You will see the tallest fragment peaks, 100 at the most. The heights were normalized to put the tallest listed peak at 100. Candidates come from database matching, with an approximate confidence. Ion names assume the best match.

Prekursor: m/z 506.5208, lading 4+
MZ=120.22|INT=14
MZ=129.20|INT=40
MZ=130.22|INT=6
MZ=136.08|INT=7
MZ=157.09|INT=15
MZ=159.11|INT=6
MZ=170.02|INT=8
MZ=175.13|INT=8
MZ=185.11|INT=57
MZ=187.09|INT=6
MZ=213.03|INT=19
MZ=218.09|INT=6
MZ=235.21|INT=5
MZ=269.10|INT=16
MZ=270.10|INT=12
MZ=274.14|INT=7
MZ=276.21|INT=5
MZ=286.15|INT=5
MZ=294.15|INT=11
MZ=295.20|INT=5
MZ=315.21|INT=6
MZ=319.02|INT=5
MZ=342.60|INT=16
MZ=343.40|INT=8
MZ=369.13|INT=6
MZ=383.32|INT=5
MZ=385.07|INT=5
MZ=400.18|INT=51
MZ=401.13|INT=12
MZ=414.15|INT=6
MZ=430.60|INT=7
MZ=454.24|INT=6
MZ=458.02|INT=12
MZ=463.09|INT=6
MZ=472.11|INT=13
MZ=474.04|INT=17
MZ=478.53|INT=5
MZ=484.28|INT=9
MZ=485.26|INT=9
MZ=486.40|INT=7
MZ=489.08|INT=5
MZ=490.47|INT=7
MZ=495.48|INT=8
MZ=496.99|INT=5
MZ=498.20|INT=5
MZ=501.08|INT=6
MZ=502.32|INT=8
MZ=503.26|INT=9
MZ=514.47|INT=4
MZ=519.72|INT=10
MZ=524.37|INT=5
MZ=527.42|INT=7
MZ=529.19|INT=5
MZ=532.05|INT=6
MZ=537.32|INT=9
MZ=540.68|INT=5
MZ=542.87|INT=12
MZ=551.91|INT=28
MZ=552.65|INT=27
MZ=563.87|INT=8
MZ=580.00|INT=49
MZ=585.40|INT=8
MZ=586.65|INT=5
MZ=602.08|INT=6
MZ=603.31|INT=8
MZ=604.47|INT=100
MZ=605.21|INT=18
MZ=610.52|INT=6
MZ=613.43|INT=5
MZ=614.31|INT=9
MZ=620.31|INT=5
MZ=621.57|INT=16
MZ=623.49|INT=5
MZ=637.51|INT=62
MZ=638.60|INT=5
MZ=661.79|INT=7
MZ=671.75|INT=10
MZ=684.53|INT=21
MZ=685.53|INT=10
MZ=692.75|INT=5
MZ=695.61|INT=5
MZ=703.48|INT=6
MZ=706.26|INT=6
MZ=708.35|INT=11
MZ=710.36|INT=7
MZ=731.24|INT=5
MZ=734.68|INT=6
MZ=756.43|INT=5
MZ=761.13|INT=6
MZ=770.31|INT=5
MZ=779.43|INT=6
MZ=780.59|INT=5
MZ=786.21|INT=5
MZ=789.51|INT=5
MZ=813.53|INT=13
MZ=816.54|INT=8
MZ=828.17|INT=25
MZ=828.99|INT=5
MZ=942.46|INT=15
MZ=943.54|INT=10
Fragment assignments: y1 +R 175.13 | y3 +PQ 400.18 | y4 +H 537.32 | y5 +F 684.53 | y6 +E 813.53 | y7 +E 942.46 | y9++ +AL 563.87 | y10++ +D 621.57 | y14++ 828.17 | y14+++ 552.65 | y16+++ +GV 604.47 | y17+++ +V 637.51 | b2 +LV 213.03 | b4 +GV 369.13 | b10++ 485.26 | y1-H2O 157.09 | a2 185.11 | y5++ or b7++ 342.60 | immonium F 120.22 | y3 isotope 401.13 | y5 isotope 685.53 | y7 isotope 943.54
Possible peptides:
1) LVGVGEKVDALEEFHPQR	very high
PTMs: none
Elemental formula: C90H143N25O28
Matched intensity: 45%
Bond coverage: 12 of 17
Measured neutral mass: 2022.054 Da
Order not shown by the fragments: G3-V4, G5-V8, P16-Q17

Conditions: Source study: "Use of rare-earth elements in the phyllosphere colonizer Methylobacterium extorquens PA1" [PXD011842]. The sample comes from Methylorubrum extorquens PA1. Sample details: strain: PA1; material: bacterial cells; setting: in planta (Arabidopsis thaliana phyllosphere). Cleavage enzyme: trypsin. Instrument: Orbitrap Fusion, HCD. The fragment scans are low resolution (about ±0.5 m/z).